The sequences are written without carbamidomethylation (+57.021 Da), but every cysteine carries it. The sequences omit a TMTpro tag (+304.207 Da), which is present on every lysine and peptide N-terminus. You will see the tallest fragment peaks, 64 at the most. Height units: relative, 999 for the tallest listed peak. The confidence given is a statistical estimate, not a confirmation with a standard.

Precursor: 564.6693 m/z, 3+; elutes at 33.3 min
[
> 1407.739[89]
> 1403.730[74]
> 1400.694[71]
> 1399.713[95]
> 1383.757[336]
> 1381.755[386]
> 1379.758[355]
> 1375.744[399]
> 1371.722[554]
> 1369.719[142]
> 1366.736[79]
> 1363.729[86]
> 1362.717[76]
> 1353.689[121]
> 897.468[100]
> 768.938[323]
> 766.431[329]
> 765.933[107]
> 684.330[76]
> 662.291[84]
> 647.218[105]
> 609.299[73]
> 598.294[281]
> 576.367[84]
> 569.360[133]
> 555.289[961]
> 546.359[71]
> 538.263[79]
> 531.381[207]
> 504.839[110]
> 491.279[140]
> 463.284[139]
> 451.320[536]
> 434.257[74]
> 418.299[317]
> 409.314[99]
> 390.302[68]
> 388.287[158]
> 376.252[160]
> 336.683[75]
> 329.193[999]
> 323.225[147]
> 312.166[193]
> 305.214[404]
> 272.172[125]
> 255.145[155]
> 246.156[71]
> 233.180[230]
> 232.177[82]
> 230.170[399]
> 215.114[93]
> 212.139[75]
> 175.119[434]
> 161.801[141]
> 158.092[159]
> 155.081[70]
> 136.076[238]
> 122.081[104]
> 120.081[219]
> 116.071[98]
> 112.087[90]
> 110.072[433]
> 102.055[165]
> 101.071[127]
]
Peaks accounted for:
329.193 → y3
555.289 → y5
175.119 → y1
305.214 → whole tag
312.166 → y3-NH3
102.055 → imm. E
376.252 → b1
158.092 → y1-NH3
255.145 → y2-NH3
463.284 → b2
569.360 → b5(2+)
272.172 → y2
504.839 → b4(2+)
112.087 → imm. R-NH3
576.367 → b3
538.263 → y5-NH3
684.330 → y6
Putative peptide: ASLKEPEGPR
Est. probability: 99%
Also possible: none
Chemical formula: C62[13C]14H128N16[15N]4O22
Error: -0.1 ppm
Bonds covered: 8 of 9
Protein match: Probable cysteine--tRNA ligase, mitochondrial (CARS2, Q9HA77)
Protein's organism: Homo sapiens
Precursor neutral mass: 1690.986 Da
Residues the ladder does not order: P6-E7

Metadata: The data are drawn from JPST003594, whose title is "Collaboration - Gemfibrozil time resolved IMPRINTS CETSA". Species of origin: Homo sapiens. Recorded for this sample: strain: PC3; fraction: 12. Digestion enzyme: trypsin. Recorded with HCD fragmentation (instrument: Q Exactive).